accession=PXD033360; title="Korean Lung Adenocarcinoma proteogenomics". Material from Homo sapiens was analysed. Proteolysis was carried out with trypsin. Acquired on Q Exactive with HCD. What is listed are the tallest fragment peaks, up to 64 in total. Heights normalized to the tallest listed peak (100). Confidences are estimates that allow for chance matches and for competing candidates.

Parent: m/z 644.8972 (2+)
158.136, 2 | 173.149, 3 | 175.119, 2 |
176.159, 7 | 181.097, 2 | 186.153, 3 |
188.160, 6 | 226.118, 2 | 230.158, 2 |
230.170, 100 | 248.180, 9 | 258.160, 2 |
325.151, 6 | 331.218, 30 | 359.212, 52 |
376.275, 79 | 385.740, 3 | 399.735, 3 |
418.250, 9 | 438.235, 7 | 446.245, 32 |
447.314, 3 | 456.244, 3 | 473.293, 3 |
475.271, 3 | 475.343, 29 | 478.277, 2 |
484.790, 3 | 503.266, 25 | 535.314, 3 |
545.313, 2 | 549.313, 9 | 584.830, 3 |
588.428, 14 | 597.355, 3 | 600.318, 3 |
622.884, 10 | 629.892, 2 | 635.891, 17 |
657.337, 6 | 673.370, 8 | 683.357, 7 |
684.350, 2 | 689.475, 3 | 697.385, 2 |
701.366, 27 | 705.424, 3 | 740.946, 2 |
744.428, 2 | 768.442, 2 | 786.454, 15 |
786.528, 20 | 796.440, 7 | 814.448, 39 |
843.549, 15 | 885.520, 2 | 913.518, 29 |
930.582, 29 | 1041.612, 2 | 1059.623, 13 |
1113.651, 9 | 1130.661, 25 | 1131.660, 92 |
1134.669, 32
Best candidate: [TMT6plex]-ESGPTLVK[TMT6plex]
Confidence in the match: confident
Could also be: n/a
Modified residues: a TMT 6/10/11-plex tag on the N-terminus and a TMT 6/10/11-plex tag on K8
Molecular formula: C52[13C]8H103N11[15N]2O17
Monoisotopic mass: 1287.7804 Da
Error: -0.4 ppm
Cleavages seen: 7 of 7
Neutral mass: 1287.780 Da
Residues the ladder does not order: none
Peak assignments: {"y1": 376.275, "y2": 475.343, "y3": 588.428, "y4": 689.475, "y5": 786.528, "y6": 843.549, "y7": 930.582, "b1": 359.212, "b2": 446.245, "b3": 503.266, "b4": 600.318, "b5": 701.366, "b6": 814.448, "b7": 913.518, "b5-H2O": 683.357, "b6-H2O": 796.440, "a1": 331.218, "a2": 418.250, "a3": 475.271, "a5": 673.370, "a6": 786.454, "a7": 885.520, "precursor-H2O^2": 635.891, "cleaved tag": 230.170}